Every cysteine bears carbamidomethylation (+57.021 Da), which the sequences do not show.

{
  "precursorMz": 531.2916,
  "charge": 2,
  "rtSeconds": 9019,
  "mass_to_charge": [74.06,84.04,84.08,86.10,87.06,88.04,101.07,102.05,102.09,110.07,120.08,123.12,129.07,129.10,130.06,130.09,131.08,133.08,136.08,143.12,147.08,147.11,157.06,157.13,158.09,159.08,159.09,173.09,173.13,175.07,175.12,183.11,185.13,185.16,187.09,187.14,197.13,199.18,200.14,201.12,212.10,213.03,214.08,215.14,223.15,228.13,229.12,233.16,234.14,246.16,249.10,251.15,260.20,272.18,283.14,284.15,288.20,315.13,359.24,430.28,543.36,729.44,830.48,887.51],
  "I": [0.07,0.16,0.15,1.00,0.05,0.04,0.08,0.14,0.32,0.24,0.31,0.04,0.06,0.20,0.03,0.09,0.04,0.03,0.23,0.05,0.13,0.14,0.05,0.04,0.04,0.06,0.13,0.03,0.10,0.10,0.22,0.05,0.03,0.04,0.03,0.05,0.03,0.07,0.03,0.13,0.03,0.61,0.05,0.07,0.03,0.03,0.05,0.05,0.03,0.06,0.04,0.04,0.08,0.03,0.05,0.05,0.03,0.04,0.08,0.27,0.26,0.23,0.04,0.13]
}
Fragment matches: 175.12: y1 +R | 246.16: y2 +A | 359.24: y3 +L | 430.28: y4 +A | 543.36: y5 +L | 729.44: y6 +W | 830.48: y7 +T | 887.51: y8 +G | 175.07: b2 +SS | 158.09: y1-NH3 | 157.06: b2-H2O | 214.08: b3-H2O | 315.13: b4-H2O | 147.08: a2 | 74.06: immonium T | 86.10: immonium L/I | 159.09: immonium W
Proposed peptide: SSGTWLALAR (99%)
Monoisotopic mass: 1060.5665 Da; Precursor error: +2.0 ppm; Intensity explained: 40%; Protein match: Sodium/potassium-transporting ATPase subunit alpha (atp1a3a, Q6P271); Species: Danio rerio; Observed mass: 1060.569 Da

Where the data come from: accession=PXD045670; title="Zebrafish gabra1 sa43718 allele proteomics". The specimen is from Danio rerio. The sample: material: whole brain homogenate. Enzymatic digestion was performed using trypsin. Spectra from Q Exactive.